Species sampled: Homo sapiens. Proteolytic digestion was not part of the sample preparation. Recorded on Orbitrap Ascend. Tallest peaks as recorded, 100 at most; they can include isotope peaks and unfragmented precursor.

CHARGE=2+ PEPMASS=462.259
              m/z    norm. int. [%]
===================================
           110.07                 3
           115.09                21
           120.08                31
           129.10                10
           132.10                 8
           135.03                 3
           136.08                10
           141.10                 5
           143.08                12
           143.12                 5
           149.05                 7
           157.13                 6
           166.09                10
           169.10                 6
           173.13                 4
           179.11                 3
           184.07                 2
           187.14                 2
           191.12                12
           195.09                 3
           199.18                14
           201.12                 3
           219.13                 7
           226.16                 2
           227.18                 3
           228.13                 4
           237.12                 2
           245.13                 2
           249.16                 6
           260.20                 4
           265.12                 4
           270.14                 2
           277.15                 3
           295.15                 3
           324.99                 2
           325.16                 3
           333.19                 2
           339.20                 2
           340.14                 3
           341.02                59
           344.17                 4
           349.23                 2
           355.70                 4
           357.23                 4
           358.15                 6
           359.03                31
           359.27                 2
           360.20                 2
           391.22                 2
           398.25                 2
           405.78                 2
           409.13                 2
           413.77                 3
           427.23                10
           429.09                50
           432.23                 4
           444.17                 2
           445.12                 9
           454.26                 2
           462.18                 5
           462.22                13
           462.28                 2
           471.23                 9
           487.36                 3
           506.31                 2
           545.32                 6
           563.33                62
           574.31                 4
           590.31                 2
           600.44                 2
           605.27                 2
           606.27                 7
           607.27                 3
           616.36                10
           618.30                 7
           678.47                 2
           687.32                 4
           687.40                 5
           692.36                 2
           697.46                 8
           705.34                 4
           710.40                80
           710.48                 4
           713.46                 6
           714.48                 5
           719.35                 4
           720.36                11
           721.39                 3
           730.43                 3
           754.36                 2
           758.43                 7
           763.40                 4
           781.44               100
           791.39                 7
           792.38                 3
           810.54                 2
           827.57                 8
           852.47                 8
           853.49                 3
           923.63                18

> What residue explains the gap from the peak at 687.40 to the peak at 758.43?
It works out to 71.03, which fits alanine (A) (residue mass 71.04).

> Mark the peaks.
y7	781.44
y6	710.40
y5	563.33
immonium F	120.08
a2	115.09
b2	143.08
y1	166.09
y8	852.47
b8	758.43
b7	687.40
int(AFGR)	432.23
y6^2	355.70
b6	574.31
int(GRIA)	398.25
y4	506.31
y2	237.12
y7^2	391.22

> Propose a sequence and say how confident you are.
AAAFGRIAF (0.99)